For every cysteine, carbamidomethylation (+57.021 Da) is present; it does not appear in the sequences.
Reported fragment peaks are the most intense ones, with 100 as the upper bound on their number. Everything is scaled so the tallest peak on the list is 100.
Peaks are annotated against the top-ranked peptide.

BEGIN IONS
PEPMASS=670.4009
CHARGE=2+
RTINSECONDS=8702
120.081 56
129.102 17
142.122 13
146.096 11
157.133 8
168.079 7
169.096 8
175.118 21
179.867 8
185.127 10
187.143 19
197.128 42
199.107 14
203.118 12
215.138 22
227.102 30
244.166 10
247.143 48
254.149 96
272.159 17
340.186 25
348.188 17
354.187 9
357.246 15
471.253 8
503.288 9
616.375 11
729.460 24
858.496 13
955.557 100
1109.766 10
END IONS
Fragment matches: y1 +R = 175.12, y4 +QLS = 503.29, y5 +I = 616.38, y6 +I = 729.46, y7 +E = 858.50, y8 +P = 955.56, b2 +LT = 215.14, b3 +G = 272.16, b2-H2O = 197.13, b3-H2O = 254.15, a2 = 187.14, a3 = 244.17, internal PE-CO = 199.11, internal PE = 227.10, internal LPE = 340.19
Top hit: LTGLPEIIQLSR (firm, 99%)
Modifications: none
Molecular formula: C60H106N16O18
Calculated monoisotopic mass: 1338.7871 Da
Precursor error: +0.1 ppm
Matched intensity: 64%
Backbone bonds with an ion: 8 of 11
Protein: P-type Zn(2+) transporter (ppaA, B4EWZ9)
Position in protein: 706-717
Protein's organism: Proteus mirabilis
Order not fixed by the main ion series: L1-T2, Q9-S11

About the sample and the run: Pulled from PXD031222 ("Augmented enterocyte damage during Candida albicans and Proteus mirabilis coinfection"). The study's record names Candida albicans and Proteus mirabilis HI4320. Sample conditions: strain: HI4320; medium: KBM cell culture medium; treatment: none (unconditioned medium); time: 5 h. Protein digestion was performed with trypsin. Acquisition instrument: Q Exactive HF.